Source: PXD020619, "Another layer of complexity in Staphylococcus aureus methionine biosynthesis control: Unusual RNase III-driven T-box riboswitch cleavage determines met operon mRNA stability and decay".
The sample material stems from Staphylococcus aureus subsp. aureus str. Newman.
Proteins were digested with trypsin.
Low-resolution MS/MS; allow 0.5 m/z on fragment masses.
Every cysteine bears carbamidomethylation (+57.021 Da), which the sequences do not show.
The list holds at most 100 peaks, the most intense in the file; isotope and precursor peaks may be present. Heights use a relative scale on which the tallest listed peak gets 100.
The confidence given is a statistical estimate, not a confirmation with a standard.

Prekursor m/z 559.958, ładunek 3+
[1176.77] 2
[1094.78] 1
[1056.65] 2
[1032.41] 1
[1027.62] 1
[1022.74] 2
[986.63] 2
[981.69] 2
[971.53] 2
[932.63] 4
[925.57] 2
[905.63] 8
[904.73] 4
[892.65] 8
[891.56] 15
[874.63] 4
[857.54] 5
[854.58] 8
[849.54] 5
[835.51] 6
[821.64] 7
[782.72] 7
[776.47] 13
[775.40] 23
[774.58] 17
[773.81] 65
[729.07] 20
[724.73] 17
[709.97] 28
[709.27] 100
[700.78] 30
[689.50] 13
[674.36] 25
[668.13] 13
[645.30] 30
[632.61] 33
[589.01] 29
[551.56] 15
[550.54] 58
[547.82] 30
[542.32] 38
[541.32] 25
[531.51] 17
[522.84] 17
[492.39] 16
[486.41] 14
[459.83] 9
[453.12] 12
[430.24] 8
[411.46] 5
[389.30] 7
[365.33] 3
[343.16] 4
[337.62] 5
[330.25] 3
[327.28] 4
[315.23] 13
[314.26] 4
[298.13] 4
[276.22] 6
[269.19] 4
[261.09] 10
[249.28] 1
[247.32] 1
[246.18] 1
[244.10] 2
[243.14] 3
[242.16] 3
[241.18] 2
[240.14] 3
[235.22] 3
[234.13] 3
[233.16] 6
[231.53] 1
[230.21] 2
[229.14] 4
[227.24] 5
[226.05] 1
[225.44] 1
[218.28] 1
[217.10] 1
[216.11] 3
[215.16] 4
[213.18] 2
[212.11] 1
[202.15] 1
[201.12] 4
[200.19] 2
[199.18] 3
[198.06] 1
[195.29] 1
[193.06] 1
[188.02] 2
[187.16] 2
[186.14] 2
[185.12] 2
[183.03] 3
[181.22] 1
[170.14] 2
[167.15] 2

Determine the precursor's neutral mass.
1676.852 Da, calculated as (m/z − 1.00728) × 3.

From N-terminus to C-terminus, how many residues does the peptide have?
It contains 14 residues.

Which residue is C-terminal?
K (lysine).

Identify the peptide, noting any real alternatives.
MEQINIQFPDGNK[Label:13C(6)15N(2)]K[Label:13C(6)15N(2)] [99%]

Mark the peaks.
233.16 → a2
261.09 → b2
389.30 → b3
411.46 → y7(2+)
522.84 → y9-H2O(2+)
542.32 → b9-H2O(2+)
589.01 → y10(2+)
645.30 → y11(2+)
674.36 → y6
709.27 → y12(2+)
773.81 → y13(2+)
821.64 → y7
857.54 → b7
1176.77 → y10

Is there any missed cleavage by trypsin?
Zero missed sites.